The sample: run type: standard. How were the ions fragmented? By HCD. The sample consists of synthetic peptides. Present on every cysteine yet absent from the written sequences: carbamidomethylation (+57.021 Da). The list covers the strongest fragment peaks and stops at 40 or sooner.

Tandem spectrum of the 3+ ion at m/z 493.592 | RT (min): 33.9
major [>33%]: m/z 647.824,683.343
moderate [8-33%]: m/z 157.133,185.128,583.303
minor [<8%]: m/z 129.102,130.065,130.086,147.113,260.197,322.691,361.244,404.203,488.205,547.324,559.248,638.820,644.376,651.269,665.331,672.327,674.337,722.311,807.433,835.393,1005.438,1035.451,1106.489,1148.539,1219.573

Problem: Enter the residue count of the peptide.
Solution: 12 residues.

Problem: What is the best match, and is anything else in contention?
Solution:
1. LAESRDYPWTLK 0.99

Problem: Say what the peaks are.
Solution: 129.102 = y1-H2O, 130.086 = y1-NH3, 147.113 = y1, 157.133 = a2, 185.128 = b2, 260.197 = y2, 322.691 = y5 2+, 361.244 = y3, 547.324 = y4, 583.303 = y9 2+, 638.820 = y10-H2O 2+, 644.376 = y5, 647.824 = y10 2+, 672.327 = b6, 674.337 = y11-H2O 2+, 683.343 = y11 2+, 807.433 = y6, 835.393 = b7, 1219.573 = b10

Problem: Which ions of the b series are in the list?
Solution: b2, b6, b7 and b10.

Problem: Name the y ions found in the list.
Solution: y1, y2, y3, y4, y5, y6, y9, y10 and y11.